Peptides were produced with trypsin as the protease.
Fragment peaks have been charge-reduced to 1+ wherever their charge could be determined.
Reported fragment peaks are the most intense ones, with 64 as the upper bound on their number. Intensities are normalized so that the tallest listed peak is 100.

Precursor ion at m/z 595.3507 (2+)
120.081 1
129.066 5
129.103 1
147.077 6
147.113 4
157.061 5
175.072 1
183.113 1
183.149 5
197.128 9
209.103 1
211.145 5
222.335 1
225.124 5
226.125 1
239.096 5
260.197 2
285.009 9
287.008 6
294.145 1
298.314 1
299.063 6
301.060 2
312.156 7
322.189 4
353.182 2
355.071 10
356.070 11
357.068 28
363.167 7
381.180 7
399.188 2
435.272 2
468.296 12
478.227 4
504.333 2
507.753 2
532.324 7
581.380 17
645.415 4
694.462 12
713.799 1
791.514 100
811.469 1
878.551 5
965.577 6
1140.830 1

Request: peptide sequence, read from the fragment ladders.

The precursor ion (m/z 595.3507, charge 2+) has a neutral mass of 1188.687 Da.

y ions: C-terminus first, starting mass water plus a proton (19.018):
y1 147.113: +128.095 = K
y2 260.197: +113.084 = L/I
y4 468.296: +208.099 = a gap that may be A + H (this step gives no order)
y5 581.380: +113.084 = L/I
y6 694.462: +113.082 = L/I
y7 791.514: +97.052 = P
y8 878.551: +87.037 = S
y9 965.577: +87.026 = S
Taking the last y ion from MH+ leaves 224.12 = a gap, not read here

b ions, from the N-terminus, starting at a proton (1.007):
b(n) 225.124: +224.117 = a gap, not read here
b(n) 312.156: +87.032 = S
b(n) 399.188: +87.032 = S

These steps get as far as [224.117]SSPLL[208.099]LK, leaving the gaps open. L stands for leucine or isoleucine, which have the same mass.

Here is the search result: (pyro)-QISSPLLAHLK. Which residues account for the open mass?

(pyro)-QI accounts for the 224.117 gap (calc. 224.116).
AH accounts for the 208.099 gap (calc. 208.096).
Its calculated mass is 1188.687 Da, and the precursor gives 1188.687.

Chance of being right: 99%
Fragment matches:
129.103,y1-H2O
147.077,SS-CO internal
147.113,y1
157.061,SS-H2O internal
175.072,SS internal
183.149,PL-CO internal
197.128,a2
209.103,AH internal
211.145,PL internal
225.124,b2
260.197,y2
294.145,b3-H2O
312.156,b3
322.189,LAH internal
381.180,b4-H2O
399.188,b4
435.272,LLAH internal
468.296,y4
478.227,b5-H2O
532.324,PLLAH internal
581.380,y5
694.462,y6
791.514,y7
878.551,y8
965.577,y9